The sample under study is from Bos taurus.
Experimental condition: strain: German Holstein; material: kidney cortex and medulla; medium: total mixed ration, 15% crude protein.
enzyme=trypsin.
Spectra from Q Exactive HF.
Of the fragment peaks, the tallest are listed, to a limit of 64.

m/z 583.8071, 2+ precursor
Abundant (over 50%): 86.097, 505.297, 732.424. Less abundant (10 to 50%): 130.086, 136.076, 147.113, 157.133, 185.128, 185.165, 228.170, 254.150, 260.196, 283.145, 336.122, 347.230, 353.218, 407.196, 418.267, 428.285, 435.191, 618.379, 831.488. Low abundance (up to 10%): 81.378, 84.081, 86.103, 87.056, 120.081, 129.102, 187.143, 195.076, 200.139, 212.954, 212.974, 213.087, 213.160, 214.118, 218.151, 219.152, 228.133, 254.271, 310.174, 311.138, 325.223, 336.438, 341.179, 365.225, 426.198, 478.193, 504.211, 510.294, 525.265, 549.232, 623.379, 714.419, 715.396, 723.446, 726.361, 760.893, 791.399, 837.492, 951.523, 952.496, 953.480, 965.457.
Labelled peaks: 84.08 [immonium K-17]; 86.10 [immonium L/I]; 87.06 [immonium N]; 129.10 [y(1)-18]; 130.09 [y(1)-17]; 147.11 [y(1)]; 157.13 [a(2)]; 185.13 [b(2)]; 200.14 [int. NI-28]; 214.12 [int. VN]; 228.13 [int. NI]; 260.20 [y(2)]; 336.12 [b(3)]; 347.23 [y(3)]; 407.20 [a(4)]; 418.27 [y(4)]; 435.19 [b(4)]; 478.19 [int. C(+47.98)VNI]; 505.30 [y(5)]; 549.23 [b(5)]; 618.38 [y(6)]; 714.42 [y(7)-18]; 715.40 [y(7)-17]; 732.42 [y(7)]; 831.49 [y(8)]; 965.46 [y(9)-17]
Assignment: LAC(+47.98)VNISASLK
Confidence in the match: 90%
Modifications: trioxidation on C3 | Mass error: -1.4 ppm | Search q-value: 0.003 | Protein match: Ganglioside GM2 activator (GM2A, E1BI28) | Observed mass: 1165.600 Da | Stretches of unproven order: L1-A2